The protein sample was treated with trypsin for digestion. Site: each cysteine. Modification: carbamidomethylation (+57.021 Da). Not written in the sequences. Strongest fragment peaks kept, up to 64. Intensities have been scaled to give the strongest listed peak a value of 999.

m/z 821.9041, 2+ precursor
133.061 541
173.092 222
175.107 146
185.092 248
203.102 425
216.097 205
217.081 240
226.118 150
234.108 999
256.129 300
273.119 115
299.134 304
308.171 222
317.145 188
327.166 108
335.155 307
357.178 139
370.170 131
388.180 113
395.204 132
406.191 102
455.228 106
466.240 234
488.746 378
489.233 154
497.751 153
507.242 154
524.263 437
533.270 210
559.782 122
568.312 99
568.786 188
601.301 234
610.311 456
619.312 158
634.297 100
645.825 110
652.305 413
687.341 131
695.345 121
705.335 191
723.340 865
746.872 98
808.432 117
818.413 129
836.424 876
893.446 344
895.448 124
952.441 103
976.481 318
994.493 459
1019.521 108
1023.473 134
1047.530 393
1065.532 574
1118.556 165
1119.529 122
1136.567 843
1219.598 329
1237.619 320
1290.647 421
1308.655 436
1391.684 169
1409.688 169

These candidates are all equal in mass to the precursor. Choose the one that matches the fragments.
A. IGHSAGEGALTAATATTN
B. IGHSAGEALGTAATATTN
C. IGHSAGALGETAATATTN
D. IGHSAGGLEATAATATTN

IGHSAGEALGTAATATTN, choice B.

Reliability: 99%
Assigned peaks:
133.06 → y1+
173.09 → internal TA
175.11 → internal TT-CO
185.09 → internal TT-H2O
203.10 → internal TT
216.10 → y2-H2O+
217.08 → y2-NH3+
234.11 → y2+
308.17 → b3+
317.15 → y3-H2O+
335.16 → y3+
388.18 → y4-H2O+
395.20 → b4+
406.19 → y4+
466.24 → b5+
488.75 → b11-H2O++
489.23 → y5-H2O+
497.75 → b11++
507.24 → y5+
524.26 → b12-H2O++
533.27 → b12++
559.78 → b13-H2O++
568.79 → b13++
610.31 → b14-H2O++
619.31 → b14++
634.30 → b7-H2O+
645.83 → b15-H2O++
652.31 → b7+
695.35 → a8+
705.34 → b8-H2O+
723.34 → b8+
746.87 → b17-H2O++
808.43 → a9+
818.41 → b9-H2O+
836.42 → b9+
893.45 → b10+
976.48 → b11-H2O+
994.49 → b11+
1047.53 → b12-H2O+
1065.53 → b12+
1118.56 → b13-H2O+
1136.57 → b13+
1219.60 → b14-H2O+
1237.62 → b14+
1290.65 → b15-H2O+
1308.66 → b15+
1391.68 → b16-H2O+
1409.69 → b16+